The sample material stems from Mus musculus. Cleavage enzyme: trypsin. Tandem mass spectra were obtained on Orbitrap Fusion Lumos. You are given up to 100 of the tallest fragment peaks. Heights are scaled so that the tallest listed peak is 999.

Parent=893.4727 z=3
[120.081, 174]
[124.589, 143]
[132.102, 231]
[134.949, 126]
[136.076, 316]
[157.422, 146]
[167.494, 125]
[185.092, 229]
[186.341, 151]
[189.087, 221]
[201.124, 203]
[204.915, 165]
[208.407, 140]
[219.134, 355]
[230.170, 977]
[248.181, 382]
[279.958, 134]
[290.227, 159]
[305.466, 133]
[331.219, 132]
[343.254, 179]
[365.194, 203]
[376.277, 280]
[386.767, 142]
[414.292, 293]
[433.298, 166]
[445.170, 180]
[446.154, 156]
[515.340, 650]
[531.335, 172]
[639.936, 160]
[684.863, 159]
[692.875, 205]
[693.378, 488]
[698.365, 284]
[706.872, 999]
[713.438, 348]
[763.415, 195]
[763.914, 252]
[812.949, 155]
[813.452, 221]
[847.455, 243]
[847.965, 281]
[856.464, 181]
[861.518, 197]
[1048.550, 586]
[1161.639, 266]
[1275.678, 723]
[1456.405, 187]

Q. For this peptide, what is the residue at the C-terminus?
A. Leucine or isoleucine, symbol L/I.

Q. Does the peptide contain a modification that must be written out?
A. Yes, the peptide bears a TMT 6/10/11-plex tag on the N-terminus.

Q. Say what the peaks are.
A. y1 at 132.10 | y2 at 219.13 | b1 at 343.25 | b2 at 414.29 | b3 at 515.34 | b5 at 713.44 | b8 at 1048.55 | b9 at 1161.64 | b10 at 1275.68 | b11(2+) at 706.87 | b12(2+) at 763.42 | b13(2+) at 812.95 | b14(2+) at 856.46 | y2-H2O at 201.12 | b11-NH3(2+) at 698.37 | b14-H2O(2+) at 847.46 | TS internal at 189.09 | LNH internal at 365.19 | immonium Y at 136.08 | tag ion at 230.17 | b12(2+) M+1 at 763.91 | b13(2+) M+1 at 813.45

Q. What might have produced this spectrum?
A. [+229.1629]-LATPTYGDLNHLVSATMSGVTTSL
Reliability: confident, 99%
Other candidates: none

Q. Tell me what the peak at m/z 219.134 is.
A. m/z 219.134: y2, the last 2 residues (SL), charge 1+.

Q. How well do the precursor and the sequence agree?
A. Error +4.7 ppm vs. calculated m/z 893.4685.